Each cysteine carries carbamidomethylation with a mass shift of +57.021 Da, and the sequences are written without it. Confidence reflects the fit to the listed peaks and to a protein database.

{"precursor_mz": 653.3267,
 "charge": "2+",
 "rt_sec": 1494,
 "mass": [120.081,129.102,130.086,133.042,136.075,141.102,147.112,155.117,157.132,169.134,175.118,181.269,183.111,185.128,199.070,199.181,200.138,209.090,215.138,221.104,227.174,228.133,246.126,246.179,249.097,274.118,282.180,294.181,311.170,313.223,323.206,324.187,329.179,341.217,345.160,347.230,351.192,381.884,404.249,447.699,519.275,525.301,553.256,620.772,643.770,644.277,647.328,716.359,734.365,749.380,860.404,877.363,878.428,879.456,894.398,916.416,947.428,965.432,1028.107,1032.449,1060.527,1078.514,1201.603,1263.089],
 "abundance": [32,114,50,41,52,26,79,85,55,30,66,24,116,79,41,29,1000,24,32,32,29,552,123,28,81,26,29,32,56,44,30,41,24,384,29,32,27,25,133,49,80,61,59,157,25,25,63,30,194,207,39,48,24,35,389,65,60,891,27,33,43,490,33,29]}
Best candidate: NLLACSQDGTVK (0.99)
Mods: only the fixed ones
Intensity explained: 73%
Bonds covered: 10 of 11
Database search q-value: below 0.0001
Protein match: Protein HIRA (hira-1, Q09589)
Organism: Caenorhabditis elegans
Fragment matches: 129.102 y1-H2O; 130.086 y1-NH3; 133.042 imm. C(cam); 147.112 y1; 157.132 int. LA-CO; 185.128 int. LA; 199.181 int. LL-CO; 200.138 a2; 227.174 int. LL; 228.133 b2; 246.179 y2; 313.223 a3; 323.206 b3-H2O; 324.187 b3-NH3; 341.217 b3; 345.160 int. LAC; 347.230 y3; 404.249 y4; 447.699 y8^2; 519.275 y5; 647.328 y6; 716.359 y7-H2O; 734.365 y7; 877.363 y8-NH3; 894.398 y8; 947.428 y9-H2O; 965.432 y9; 1078.514 y10

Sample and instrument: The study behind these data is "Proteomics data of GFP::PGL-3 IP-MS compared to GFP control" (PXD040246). Species of origin: Caenorhabditis elegans. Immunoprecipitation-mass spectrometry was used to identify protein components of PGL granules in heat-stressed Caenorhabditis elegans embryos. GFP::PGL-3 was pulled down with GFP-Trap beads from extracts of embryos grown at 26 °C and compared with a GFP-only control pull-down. Experimental condition: material: embryos; treatment: heat stress (26 °C); extract: GFP-Trap immunoprecipitation. Digested with trypsin. Instrument: Orbitrap Exploris 480, HCD.